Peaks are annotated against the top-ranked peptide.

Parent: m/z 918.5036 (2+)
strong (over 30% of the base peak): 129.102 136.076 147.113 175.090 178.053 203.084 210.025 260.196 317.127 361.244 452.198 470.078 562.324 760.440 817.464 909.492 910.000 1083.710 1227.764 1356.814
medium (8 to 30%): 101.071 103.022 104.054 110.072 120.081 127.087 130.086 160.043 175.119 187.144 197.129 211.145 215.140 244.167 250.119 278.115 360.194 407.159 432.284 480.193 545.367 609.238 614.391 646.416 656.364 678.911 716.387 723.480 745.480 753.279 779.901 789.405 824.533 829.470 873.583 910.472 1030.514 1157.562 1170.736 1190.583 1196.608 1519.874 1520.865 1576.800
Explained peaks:
| m/z | ion |
|---|---|
| 147.11 | y1 +K |
| 260.20 | y2 +L |
| 361.24 | y3 +T |
| 432.28 | y4 +A |
| 545.37 | y5 +L |
| 646.42 | y6 +T |
| 745.48 | y7 +V |
| 873.58 | y8 +K |
| 1083.71 | y10 +PI |
| 1170.74 | y11 +S |
| 1227.76 | y12 +G |
| 614.39 | y12^2 |
| 1356.81 | y13 +E |
| 678.91 | y13^2 |
| 1519.87 | y14 +Y |
| 760.44 | y14^2 |
| 817.46 | y15^2 +N |
| 203.08 | b2 +AM |
| 317.13 | b3 +N |
| 480.19 | b4 +Y |
| 609.24 | b5 +E |
| 753.28 | b7 +GS |
| 1190.58 | b11 |
| 1576.80 | b15 |
| 129.10 | y1-H2O |
| 130.09 | y1-NH3 |
| 779.90 | b15-H2O^2 |
| 175.09 | a2 |
| 452.20 | a4 |
| 909.49 | p-H2O^2 |
| 910.00 | p-NH3^2 |
| 187.14 | int. TL-CO |
| 197.13 | int. TL-H2O |
| 211.15 | int. PI |
| 215.14 | int. TL |
| 250.12 | int. NY-CO |
| 278.12 | int. NY |
| 407.16 | int. NYE |
| 104.05 | M immonium |
| 136.08 | Y immonium |
Peptide: AMNYEGSPIKVTLATLK
P(correct): 99%
Competing matches: nothing close
Mods: none | Formula: C82H138N20O25S | Calculated mass: 1834.9863 Da | Precursor mass error: +3.5 ppm | Share of listed intensity explained: 72% | Protein: Nucleophosmin (NPM1, P06748) | Protein positions: 64-80 | Measured neutral mass: 1834.993 Da | Order taken from the database: A1-M2, P8-I9

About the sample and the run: Organism(s): Homo sapiens. Sample details: strain: HUVEC; material: endothelial cell lysate immunoprecipitate; treatment: VEGF; time: 60 min; method: nanoLC-MS/MS Q Exactive, label-free DDA. MS/MS fragmentation: HCD.